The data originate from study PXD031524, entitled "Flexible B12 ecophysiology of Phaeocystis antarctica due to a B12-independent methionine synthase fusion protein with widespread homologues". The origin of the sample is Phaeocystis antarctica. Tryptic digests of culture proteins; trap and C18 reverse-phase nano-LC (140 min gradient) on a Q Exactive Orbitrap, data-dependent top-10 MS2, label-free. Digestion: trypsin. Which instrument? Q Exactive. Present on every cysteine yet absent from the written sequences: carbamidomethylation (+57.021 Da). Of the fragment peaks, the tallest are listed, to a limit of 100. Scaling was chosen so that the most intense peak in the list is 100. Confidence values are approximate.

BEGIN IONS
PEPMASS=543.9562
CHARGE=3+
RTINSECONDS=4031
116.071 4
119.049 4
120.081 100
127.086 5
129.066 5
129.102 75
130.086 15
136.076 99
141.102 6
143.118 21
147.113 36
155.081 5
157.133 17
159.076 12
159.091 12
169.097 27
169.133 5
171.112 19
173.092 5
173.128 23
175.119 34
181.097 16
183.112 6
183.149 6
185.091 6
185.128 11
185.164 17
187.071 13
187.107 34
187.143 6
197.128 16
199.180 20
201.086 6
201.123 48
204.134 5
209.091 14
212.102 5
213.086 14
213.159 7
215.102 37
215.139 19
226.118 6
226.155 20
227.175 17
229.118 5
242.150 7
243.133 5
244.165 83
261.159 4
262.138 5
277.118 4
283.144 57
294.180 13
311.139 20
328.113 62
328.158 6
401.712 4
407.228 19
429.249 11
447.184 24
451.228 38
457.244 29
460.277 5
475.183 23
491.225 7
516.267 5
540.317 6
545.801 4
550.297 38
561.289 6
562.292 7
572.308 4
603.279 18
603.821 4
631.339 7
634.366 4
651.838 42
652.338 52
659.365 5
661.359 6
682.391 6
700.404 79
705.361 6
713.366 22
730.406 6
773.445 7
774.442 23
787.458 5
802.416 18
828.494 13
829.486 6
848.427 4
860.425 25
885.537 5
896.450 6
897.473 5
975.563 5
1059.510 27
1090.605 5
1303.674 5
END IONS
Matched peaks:
- y1, 147.113
- y2, 244.165
- y3, 407.228
- y6, 700.404
- y7, 828.494
- y8, 975.563
- y9, 1090.605
- y9^2, 545.801
- y11^2, 651.838
- b2, 215.102
- y1-H2O, 129.102
- y1-NH3, 130.086
- y2-H2O, 226.155
- a2, 187.107
- internal PPV, 294.180
- internal PDD, 328.113
- internal PPVY, 457.244
- internal PDDF, 475.183
- internal PDDFK, 603.279
- imm F, 120.081
- imm Y, 136.076
- y11^2 iso1, 652.338
Proposed sequence: VDIPDDFKPPVYPK
Probability correct: 0.99
PTMs: none | Molecular formula: C78H116N16O22 | Error: +1.1 ppm | Share of listed intensity explained: 48% | Bond coverage: 9 of 13 | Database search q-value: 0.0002 | Organism: Phaeocystis antarctica | Observed mass: 1628.847 Da